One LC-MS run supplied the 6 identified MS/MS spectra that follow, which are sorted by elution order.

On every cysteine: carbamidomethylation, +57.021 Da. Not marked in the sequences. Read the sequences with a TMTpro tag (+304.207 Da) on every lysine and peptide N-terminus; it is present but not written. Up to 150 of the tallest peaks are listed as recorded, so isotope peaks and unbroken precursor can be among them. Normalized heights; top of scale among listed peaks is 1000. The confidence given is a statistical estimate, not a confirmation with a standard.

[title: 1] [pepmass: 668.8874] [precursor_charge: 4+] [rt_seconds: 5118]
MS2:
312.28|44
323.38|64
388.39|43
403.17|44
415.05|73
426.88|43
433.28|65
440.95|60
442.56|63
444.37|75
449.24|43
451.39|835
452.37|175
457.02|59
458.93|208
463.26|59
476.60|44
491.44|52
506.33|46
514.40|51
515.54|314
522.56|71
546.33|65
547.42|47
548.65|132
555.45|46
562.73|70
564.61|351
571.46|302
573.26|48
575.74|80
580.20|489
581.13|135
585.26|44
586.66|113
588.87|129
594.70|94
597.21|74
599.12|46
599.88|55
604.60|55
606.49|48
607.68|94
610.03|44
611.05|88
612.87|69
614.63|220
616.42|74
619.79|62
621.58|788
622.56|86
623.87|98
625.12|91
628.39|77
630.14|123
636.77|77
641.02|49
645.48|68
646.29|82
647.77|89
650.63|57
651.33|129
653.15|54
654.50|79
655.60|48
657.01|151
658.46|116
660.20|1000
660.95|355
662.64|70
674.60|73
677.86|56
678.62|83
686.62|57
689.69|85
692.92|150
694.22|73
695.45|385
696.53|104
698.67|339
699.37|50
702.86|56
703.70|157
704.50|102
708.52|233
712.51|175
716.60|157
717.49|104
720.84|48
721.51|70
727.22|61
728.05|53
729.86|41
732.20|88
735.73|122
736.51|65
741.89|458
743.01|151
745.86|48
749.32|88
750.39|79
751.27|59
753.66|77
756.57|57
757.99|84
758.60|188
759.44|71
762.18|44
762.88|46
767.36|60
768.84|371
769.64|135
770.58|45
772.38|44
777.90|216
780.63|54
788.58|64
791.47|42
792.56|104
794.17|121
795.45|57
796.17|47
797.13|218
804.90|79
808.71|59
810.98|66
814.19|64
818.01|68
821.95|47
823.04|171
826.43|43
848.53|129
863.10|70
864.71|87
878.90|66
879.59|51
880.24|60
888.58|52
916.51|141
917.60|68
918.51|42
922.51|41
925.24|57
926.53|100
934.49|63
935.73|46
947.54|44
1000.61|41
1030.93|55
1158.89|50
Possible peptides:
1) QIQLELECINKDEK [confident, 99%]
Precursor error: +6.3 ppm; From protein: Zinc finger C3H1 domain-containing protein (ZFC3H1, O60293); Precursor neutral mass: 2671.520 Da
Annotation:
451.39  y1
452.37  y1 M+1
515.54  b6^2
546.33  b2
564.61  y4^2
580.20  b7^2 or y2
586.66  y9^3
621.58  y5^2
660.20  b8^2
695.45  y3
696.53  y3 M+1
716.60  b9^2
757.99  y7^2
916.51  b5
917.60  b5 M+1

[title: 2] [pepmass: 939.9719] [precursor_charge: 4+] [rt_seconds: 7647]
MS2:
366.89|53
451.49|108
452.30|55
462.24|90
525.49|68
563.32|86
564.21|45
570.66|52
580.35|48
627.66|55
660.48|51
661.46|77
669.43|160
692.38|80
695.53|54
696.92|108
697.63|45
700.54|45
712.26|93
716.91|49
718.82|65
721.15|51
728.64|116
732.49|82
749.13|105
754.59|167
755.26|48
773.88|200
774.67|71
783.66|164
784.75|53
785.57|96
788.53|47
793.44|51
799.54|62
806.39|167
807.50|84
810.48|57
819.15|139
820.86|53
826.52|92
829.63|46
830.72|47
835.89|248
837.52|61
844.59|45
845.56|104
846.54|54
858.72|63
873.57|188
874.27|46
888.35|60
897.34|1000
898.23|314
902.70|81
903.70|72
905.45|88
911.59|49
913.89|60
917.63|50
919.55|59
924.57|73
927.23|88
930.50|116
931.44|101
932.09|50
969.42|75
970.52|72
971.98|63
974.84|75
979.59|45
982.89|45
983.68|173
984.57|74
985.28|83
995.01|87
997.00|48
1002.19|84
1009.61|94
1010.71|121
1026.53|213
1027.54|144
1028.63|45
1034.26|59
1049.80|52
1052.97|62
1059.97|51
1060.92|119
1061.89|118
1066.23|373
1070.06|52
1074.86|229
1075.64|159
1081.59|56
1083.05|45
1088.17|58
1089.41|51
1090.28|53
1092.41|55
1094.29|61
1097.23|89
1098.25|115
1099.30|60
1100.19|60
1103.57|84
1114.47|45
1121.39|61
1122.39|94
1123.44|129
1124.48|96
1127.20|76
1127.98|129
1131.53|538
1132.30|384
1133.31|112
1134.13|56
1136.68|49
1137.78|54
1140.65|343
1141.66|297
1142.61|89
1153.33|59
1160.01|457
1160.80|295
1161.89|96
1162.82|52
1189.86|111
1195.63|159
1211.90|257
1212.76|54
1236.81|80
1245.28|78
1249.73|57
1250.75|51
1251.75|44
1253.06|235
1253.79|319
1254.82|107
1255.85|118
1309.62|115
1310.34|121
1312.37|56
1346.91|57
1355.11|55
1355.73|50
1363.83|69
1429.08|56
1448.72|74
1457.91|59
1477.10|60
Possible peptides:
1) GSLVALGFSDGQEARPEEIGWLNGYNETTGER [confident, 99%]
Precursor error: +6.2 ppm; From protein: Phosphatidylinositol 3-kinase regulatory subunit alpha (PIK3R1, P27986); Precursor neutral mass: 3755.858 Da
Annotation:
462.24  y4
563.32  y5
661.46  b4
692.38  y6
732.49  b5
749.13  y13^2
806.39  y7
807.50  y7 M+1
845.56  b6
846.54  b6 M+1
897.34  b15^2
902.70  b7
969.42  y8
1026.53  y9
1027.54  y9 M+1
1049.80  b8
1074.86  b18^2
1131.53  b19^2
1136.68  b9
1140.65  y10
1141.66  y10 M+1
1160.01  b20^2
1253.06  b21^2
1253.79  y11 or y22^2
1309.62  b22^2

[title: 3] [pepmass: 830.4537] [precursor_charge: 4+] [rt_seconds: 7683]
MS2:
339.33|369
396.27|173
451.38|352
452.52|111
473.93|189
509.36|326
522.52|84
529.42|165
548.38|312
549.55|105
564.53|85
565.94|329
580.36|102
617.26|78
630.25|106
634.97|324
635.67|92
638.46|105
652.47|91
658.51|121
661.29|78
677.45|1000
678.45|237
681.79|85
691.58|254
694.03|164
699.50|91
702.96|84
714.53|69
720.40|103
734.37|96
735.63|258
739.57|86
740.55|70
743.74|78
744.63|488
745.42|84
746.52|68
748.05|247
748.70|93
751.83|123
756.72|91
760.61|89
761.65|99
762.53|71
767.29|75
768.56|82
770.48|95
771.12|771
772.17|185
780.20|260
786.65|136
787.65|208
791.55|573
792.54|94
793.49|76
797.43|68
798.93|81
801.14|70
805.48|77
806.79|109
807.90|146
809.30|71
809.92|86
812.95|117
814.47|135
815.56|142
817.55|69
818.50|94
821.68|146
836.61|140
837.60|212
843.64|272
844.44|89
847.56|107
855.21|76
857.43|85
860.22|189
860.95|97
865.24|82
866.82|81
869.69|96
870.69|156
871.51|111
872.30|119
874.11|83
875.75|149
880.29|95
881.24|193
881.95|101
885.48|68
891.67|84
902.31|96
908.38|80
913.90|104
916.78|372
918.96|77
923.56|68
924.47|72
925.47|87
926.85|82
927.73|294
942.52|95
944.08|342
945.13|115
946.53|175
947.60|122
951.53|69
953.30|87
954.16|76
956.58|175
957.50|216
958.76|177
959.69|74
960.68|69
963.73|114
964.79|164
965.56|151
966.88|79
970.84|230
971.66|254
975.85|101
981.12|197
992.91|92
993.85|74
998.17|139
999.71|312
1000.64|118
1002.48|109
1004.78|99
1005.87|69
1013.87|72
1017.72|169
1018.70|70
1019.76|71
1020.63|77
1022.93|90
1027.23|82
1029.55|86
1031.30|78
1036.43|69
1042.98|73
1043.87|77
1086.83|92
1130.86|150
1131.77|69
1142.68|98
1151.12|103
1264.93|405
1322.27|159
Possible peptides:
1) EAGSALLALQQTALQEDQENINPEK [confident, 99%]
Precursor error: +7.7 ppm; From protein: Cyclin-A2 (CCNA2, P20248); Precursor neutral mass: 3317.786 Da
Annotation:
339.33  y3^2
451.38  y1
452.52  y1 M+1
580.36  y2
677.45  y3
678.45  y3 M+1
720.40  b5
744.63  b12^2
771.12  b13-H2O^2
780.20  b13^2
791.55  y4
792.54  y4 M+1
836.61  b14^2
881.24  y12^2
916.78  y13^2
946.53  b7
947.60  b7 M+1
999.71  b8-H2O
1000.64  b8-H2O M+1
1017.72  b8
1031.30  y15^2
1130.86  b9
1131.77  b9 M+1
1151.12  b19^2
1264.93  b21^2

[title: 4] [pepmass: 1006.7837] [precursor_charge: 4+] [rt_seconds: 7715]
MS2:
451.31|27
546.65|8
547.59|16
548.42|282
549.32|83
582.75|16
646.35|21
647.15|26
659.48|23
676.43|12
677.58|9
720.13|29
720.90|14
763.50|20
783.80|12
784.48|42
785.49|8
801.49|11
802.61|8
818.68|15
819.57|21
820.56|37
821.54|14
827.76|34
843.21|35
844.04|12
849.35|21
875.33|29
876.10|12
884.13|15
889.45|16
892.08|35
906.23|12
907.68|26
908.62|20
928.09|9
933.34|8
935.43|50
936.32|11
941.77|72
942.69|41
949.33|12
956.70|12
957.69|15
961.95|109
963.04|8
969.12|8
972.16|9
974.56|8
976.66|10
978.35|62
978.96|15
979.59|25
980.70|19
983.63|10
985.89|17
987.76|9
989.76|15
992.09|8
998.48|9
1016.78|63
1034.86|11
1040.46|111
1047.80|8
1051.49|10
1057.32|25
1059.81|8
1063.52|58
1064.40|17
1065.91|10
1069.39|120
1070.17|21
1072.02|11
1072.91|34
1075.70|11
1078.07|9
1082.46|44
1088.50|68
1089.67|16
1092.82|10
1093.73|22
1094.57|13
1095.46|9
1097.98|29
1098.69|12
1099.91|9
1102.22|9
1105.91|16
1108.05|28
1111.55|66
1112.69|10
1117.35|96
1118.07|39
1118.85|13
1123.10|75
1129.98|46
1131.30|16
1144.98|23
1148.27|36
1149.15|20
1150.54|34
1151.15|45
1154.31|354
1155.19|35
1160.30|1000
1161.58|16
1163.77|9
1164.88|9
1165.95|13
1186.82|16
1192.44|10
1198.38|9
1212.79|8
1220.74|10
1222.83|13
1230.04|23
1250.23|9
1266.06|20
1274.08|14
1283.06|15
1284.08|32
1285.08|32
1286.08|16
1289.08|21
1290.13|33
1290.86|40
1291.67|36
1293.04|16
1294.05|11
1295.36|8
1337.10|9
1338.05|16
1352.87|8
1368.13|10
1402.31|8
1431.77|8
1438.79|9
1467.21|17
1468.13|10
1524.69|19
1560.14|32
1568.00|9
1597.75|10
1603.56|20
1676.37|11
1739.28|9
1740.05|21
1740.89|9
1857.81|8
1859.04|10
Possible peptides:
1) RIEEFLAQFQSLDETKEEEDASGSQPK [confident, 99%]
Precursor error: +4.0 ppm; From protein: Origin recognition complex subunit 3 (ORC3, Q9UBD5); Precursor neutral mass: 4023.106 Da
Annotation:
451.31  y1
548.42  y2
549.32  y2 M+1
659.48  y3-NH3
720.13  b9^2
763.50  y4
820.56  y5
821.54  y5 M+1
907.68  y6
941.77  b13^2
1093.73  y8
1094.57  y8 M+1
1117.35  b24^3

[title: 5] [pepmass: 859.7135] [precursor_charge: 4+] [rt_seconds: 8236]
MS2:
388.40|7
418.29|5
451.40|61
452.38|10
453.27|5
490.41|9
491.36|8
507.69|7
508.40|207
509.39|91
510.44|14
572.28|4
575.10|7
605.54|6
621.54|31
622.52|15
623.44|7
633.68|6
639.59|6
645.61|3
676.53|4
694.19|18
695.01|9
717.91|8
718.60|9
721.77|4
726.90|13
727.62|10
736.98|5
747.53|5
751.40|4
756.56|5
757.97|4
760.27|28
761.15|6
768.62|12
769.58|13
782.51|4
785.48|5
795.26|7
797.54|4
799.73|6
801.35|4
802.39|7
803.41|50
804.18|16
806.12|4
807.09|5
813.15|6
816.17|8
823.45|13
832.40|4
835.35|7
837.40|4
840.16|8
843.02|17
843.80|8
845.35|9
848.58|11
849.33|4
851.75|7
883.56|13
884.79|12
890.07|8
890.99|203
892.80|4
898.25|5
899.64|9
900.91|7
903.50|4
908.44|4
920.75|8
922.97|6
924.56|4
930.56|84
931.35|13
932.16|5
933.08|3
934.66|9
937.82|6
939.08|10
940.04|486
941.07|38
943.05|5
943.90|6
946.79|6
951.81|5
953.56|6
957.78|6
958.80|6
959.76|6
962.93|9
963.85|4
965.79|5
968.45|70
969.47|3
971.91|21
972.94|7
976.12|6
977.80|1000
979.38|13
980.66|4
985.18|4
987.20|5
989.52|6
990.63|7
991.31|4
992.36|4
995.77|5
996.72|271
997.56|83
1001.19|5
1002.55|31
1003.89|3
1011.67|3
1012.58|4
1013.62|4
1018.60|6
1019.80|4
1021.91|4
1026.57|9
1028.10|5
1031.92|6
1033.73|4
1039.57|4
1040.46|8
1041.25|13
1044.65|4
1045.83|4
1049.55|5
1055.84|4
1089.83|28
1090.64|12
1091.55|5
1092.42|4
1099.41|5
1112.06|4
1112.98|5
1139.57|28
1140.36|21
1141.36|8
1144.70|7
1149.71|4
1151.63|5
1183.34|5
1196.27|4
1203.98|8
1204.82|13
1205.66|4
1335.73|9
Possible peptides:
1) VEHINLHPELDGQEYVVEFDFLGK [probable, 90%]
Precursor error: +7.0 ppm; From protein: DNA topoisomerase 1 (TOP1, P11387); Precursor neutral mass: 3434.825 Da
Annotation:
451.40  y1
452.38  y1 M+1
508.40  y2
509.39  y2 M+1
621.54  y3
622.52  y3 M+1
1089.83  b16^2
1139.57  b17^2

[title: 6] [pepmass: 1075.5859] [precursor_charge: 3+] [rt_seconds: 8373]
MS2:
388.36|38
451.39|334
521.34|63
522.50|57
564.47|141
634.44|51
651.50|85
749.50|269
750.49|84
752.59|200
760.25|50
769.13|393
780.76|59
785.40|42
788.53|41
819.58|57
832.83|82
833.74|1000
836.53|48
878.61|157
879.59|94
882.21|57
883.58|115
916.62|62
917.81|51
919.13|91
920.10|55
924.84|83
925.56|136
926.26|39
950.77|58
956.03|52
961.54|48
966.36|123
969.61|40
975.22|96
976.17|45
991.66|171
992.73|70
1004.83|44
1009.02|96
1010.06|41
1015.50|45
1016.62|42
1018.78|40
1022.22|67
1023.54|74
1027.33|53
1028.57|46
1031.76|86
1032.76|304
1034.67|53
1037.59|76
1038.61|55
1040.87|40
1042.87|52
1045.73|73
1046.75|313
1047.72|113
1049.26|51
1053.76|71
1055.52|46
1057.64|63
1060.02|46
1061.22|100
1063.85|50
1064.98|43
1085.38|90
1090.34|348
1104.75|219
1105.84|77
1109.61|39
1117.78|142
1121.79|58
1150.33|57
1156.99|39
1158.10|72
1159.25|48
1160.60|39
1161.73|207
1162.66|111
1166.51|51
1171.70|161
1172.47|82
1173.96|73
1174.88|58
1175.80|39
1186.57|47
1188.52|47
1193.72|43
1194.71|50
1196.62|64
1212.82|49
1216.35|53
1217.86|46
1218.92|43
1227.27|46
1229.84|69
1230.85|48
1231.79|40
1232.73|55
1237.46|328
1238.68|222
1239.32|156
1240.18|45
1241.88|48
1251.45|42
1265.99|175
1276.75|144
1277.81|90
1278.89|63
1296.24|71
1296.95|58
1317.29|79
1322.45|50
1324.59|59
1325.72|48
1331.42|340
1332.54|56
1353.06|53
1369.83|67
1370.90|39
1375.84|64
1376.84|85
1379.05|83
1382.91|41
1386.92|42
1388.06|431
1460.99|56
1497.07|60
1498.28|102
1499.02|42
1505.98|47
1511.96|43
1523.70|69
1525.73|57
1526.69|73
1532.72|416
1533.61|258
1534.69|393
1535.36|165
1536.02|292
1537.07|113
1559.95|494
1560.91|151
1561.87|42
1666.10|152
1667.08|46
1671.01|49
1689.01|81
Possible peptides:
1) SEIDELIKEPSVDDYMGMIK [confident, 99%]
Precursor error: +5.6 ppm; From protein: Interferon regulatory factor 8 (IRF8, Q02556); Precursor neutral mass: 3223.736 Da
Annotation:
451.39  y1
521.34  b2
564.47  y2
634.44  b3
749.50  b4
750.49  b4 M+1
752.59  y4
769.13  b8^2
833.74  b9^2
878.61  b5
879.59  b5 M+1
883.58  y5
925.56  b11^2
966.36  b12-H2O^2
975.22  b12^2
991.66  b6
992.73  b6 M+1
1032.76  b13^2
1046.75  y6
1047.72  y6 M+1
1061.22  y13^2
1090.34  b14^2
1104.75  b7
1105.84  b7 M+1
1117.78  y14^2
1161.73  y7
1162.66  y7 M+1
1171.70  b15^2
1237.46  b16^2
1265.99  b17^2
1276.75  y8
1277.81  y8 M+1
1331.42  b18^2
1375.84  y9
1379.05  b19-H2O^2
1388.06  b19^2
1559.95  y11
1560.91  y11 M+1
1666.10  b9
1667.08  b9 M+1
1689.01  y12

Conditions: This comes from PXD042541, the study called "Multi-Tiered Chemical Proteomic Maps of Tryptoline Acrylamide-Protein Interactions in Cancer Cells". Sampled organism(s): Homo sapiens. Conditions of this sample: strain: Ramos; material: cells. The proteins had been digested by trypsin. How were the ions fragmented? By CID. Fragment m/z values are accurate only to about 0.5.